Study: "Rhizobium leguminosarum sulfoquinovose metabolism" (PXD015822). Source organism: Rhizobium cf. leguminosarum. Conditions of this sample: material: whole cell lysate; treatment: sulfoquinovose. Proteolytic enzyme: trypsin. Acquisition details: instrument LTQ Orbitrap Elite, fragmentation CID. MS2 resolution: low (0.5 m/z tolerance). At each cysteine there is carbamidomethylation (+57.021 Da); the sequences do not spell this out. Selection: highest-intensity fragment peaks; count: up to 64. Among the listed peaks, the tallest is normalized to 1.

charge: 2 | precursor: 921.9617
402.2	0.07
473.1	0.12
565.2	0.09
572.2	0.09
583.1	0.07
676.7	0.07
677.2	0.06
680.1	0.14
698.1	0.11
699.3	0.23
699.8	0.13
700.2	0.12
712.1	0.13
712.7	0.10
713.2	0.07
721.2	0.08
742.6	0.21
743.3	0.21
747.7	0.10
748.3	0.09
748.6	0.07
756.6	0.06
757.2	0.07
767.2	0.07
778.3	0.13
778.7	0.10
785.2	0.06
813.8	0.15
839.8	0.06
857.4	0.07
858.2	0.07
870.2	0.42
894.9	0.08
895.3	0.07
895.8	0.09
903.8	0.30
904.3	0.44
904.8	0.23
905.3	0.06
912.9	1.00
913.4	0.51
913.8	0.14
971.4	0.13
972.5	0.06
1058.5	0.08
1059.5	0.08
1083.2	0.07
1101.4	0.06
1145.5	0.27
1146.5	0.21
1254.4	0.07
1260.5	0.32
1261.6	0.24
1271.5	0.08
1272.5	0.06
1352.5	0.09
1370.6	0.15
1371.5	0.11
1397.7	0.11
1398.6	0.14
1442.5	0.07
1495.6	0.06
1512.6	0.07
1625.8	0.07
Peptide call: ESAASHDSSTQGLVAALAK - 99%
PTMs: none
Elemental formula: C76H127N23O30
Error: -1.7 ppm
Share of listed intensity explained: 58%
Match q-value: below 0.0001
Observed mass: 1841.909 Da
Peaks accounted for:
402.2	0.07 (y4)
473.1	0.12 (y5)
565.2	0.09 (b6-H2O)
572.2	0.09 (y6)
583.1	0.07 (b6)
676.7	0.07 (?)
677.2	0.06 (?)
680.1	0.14 (b7-H2O)
698.1	0.11 (b7)
699.3	0.23 (y14++)
699.8	0.13 (?)
700.2	0.12 (?)
712.1	0.13 (?)
712.7	0.10 (?)
713.2	0.07 (?)
721.2	0.08 (b15++)
742.6	0.21 (?)
743.3	0.21 (?)
747.7	0.10 (?)
748.3	0.09 (?)
748.6	0.07 (?)
756.6	0.06 (?)
757.2	0.07 (a8)
767.2	0.07 (b8-H2O)
778.3	0.13 (y16++)
778.7	0.10 (?)
785.2	0.06 (b8)
813.8	0.15 (y17++ or b17++)
839.8	0.06 (?)
857.4	0.07 (y18++)
858.2	0.07 (?)
870.2	0.42 (y9)
894.9	0.08 (?)
895.3	0.07 (?)
895.8	0.09 (?)
903.8	0.30 (?)
904.3	0.44 (?)
904.8	0.23 (?)
905.3	0.06 (?)
912.9	1.00 (prec-H2O++)
913.4	0.51 (?)
913.8	0.14 (?)
971.4	0.13 (y10)
972.5	0.06 (y10 13C)
1058.5	0.08 (y11)
1059.5	0.08 (?)
1083.2	0.07 (b11-H2O)
1101.4	0.06 (b11)
1145.5	0.27 (y12)
1146.5	0.21 (y12 13C)
1254.4	0.07 (b13-NH3)
1260.5	0.32 (y13)
1261.6	0.24 (y13 13C)
1271.5	0.08 (b13)
1272.5	0.06 (b13 13C)
1352.5	0.09 (b14-H2O)
1370.6	0.15 (b14)
1371.5	0.11 (b14 13C)
1397.7	0.11 (y14)
1398.6	0.14 (?)
1442.5	0.07 (?)
1495.6	0.06 (b16-NH3)
1512.6	0.07 (b16)
1625.8	0.07 (b17)